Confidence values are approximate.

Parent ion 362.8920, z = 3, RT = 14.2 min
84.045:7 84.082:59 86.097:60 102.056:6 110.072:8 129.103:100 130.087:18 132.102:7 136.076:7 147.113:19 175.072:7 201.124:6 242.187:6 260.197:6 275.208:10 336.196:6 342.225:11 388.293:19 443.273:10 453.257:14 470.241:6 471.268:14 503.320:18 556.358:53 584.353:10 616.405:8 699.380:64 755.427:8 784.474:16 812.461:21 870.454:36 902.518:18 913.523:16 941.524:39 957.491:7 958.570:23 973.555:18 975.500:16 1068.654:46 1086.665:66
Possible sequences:
#1 GRKEIDIKK | high
Modified residues: none
Theoretical neutral mass: 1085.6557 Da
Mass error: -1.4 ppm
Explained intensity: 68%
Bond coverage: 6 of 8
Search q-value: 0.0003
Protein: T-complex protein 1 subunit gamma (CCT3, P49368)
Protein positions: 189-197
Taxon: Homo sapiens
Order not fixed by the main ion series: G1-K3
Annotated peaks: y1 (147.113), y2 (275.208), y3 (388.293), y4 (503.320), y5 (616.405), b3 (342.225), b4 (471.268), b5 (584.353), b6 (699.380), b7 (812.461), y1-H2O (129.103), y1-NH3 (130.087), b4-H2O (453.257), a4 (443.273), a5 (556.358), a7 (784.474), precursor (1086.665), immonium E-H2O (84.045), immonium K-NH3 (84.082), immonium L/I (86.097), immonium E (102.056)

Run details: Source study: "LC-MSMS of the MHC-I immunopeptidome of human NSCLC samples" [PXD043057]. Material from Homo sapiens was analysed. Experimental condition: material: lung tumor tissue; clinical group: non-small cell lung carcinoma; extract: MHC class I immunoprecipitation (W6/32), eluted peptides. Digestion protocol: none (no protease). Instrument = orbitrap.